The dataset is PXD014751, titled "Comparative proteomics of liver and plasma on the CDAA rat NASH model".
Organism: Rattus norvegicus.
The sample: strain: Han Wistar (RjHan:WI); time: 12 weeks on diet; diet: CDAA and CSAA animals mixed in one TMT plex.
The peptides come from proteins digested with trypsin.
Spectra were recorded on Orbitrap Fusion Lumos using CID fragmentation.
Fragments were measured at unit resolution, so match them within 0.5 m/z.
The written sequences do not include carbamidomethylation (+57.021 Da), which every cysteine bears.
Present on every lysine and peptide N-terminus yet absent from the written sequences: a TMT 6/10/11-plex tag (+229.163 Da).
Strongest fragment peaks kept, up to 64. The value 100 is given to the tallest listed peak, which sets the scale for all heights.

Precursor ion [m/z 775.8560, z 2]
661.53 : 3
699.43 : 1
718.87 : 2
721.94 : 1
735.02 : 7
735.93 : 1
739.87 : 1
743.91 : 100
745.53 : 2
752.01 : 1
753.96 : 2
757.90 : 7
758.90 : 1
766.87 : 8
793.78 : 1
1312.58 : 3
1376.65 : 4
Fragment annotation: no assignments
Peptide matches: no peptide assigned
Neutral mass: 1549.697 Da